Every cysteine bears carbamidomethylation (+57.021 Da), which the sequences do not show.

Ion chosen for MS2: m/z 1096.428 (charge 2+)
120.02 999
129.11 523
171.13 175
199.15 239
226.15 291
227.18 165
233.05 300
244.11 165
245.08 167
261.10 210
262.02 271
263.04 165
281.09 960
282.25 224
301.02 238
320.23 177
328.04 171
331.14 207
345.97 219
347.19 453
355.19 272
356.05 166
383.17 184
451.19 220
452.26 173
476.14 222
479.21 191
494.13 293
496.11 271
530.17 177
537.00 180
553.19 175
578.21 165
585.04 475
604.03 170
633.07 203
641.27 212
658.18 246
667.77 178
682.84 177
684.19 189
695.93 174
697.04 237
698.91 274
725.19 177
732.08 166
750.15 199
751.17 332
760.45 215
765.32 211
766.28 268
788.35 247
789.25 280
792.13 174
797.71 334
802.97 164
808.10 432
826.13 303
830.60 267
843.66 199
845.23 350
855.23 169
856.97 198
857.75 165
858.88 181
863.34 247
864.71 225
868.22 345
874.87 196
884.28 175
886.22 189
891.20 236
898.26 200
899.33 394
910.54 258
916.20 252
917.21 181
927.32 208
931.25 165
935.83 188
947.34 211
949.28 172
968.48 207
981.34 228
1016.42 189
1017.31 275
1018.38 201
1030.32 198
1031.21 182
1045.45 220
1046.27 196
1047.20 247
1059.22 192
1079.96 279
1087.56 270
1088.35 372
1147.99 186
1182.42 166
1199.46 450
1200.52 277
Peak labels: 281.09 is y2; 451.19 is y4; 226.15 is b2; 355.19 is b3; 658.18 is b6; 916.20 is b8; 1045.45 is b9; 797.71 is b14^2; 553.19 is b5-H2O; 641.27 is b6-NH3; 898.26 is b8-H2O; 899.33 is b8-NH3 or y8-H2O; 1087.56 is precursor-H2O^2; 1088.35 is precursor-NH3^2; 120.02 is imm(F)
Match: KPESESEEEDDDM[Oxidation]GFGLFD [very high, 99%]
Modifications: oxidation on M13
Molecular formula: C91H130N20O41S
Matched intensity: 22%
Bond coverage: 8 of 18
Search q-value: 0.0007
Source protein: Large ribosomal subunit protein uL10 (RpLP0, P19889)
Location: 299-317
Species: Drosophila melanogaster
Observed mass: 2190.841 Da

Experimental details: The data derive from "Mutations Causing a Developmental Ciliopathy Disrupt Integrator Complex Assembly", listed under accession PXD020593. Species in the dataset: Drosophila melanogaster and Homo sapiens. Peptides were generated by digestion with trypsin. The measurements were made on Orbitrap Fusion. Fragments were measured at unit resolution, so match them within 0.5 m/z.